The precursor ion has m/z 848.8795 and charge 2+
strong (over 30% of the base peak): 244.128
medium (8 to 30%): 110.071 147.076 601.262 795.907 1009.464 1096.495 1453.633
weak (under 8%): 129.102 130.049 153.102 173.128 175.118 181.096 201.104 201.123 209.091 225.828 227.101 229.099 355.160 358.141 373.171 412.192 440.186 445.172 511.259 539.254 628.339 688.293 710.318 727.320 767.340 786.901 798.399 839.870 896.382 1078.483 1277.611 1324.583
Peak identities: y1 +Q = 147.08, y2 +P = 244.13, y3 +E = 373.17, y5 +PM = 601.26, y6 +S = 688.29, b4 = 440.19, b5 +V = 539.25, b7 +GN = 710.32, b8 +G = 767.34, b9 +E = 896.38, b10 +I = 1009.46, b11 +S = 1096.50, b13 +PM = 1324.58, b14 +E = 1453.63, b14++ = 727.32, y1-NH3 = 130.05, y2-NH3 = 227.10, y3-H2O = 355.16, b11-H2O = 1078.48, a4 = 412.19, a5 = 511.26, precursor-H2O++ = 839.87, int IS-CO = 173.13, int PM-CO = 201.10, int IS = 201.12, int PM = 229.10, int PME = 358.14, int SPME = 445.17, immonium H = 110.07
Interpretation: TSNHVGNGEISPMEPQ (0.99)
Molecular formula: C69H109N21O27S | Mass error: -4.6 ppm | Bond coverage: 10 of 15 | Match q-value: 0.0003 | Organism: Homo sapiens | Specificity: one end was not made by the enzyme | Residues whose order the peaks leave open: T1-H4, G6-N7, P12-M13

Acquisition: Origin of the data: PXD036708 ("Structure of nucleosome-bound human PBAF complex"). The biological source of the sample is Homo sapiens. Recorded for this sample: strain: Expi293F; material: purified recombinant PBAF complex bound to acetylated nucleosome; treatment: DSS cross-linking with ADP-BeF3. Proteolysis was carried out with trypsin. Tandem mass spectra were obtained on Q Exactive by means of HCD fragmentation.